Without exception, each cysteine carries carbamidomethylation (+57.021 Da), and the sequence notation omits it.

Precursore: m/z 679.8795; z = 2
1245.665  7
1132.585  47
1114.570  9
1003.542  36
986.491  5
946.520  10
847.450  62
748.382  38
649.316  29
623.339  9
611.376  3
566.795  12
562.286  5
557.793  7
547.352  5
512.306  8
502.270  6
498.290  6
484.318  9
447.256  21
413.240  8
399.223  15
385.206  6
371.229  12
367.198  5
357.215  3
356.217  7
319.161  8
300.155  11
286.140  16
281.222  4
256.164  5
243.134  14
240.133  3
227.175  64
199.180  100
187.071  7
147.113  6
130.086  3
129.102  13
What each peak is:
199.18: a2
227.18: b2
847.45: y8
1132.59: y11
748.38: y7
1003.54: y10
649.32: y6
447.26: y4
286.14: internal-EGV
399.22: internal-LEGV
243.13: internal-LE
129.10: y1-H2O
566.80: y11^2+
300.16: internal-LEG
946.52: y9
1114.57: y11-H2O
623.34: y12^2+
512.31: b5
319.16: y3
413.24: b4
557.79: y11-H2O^2+
187.07: internal-EG
1245.67: y12
356.22: b3
502.27: y10^2+
147.11: y1
385.21: internal-EGVV
562.29: y5
256.16: internal-GVV
130.09: y1-NH3
611.38: b6
Leading candidate: ILEGVVVSDKGDK
Assignment confidence: almost certain, 99%
Not ruled out: none
PTMs: none | Molecular formula: C59H103N15O21 | Calculated mass: 1357.7453 Da | Mass error: -0.6 ppm | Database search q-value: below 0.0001 | Taxon: Caulobacter vibrioides | Precursor neutral mass: 1357.744 Da | Order not shown by the fragments: G11-D12

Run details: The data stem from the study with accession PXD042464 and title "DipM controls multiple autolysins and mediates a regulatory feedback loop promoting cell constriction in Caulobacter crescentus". Organism(s): Caulobacter vibrioides. Recorded for this sample: strain: NA1000 derivative; material: cells; extract: anti-FLAG co-immunoprecipitation after formaldehyde crosslinking. enzyme=trypsin. These are HCD spectra acquired on Q Exactive Plus.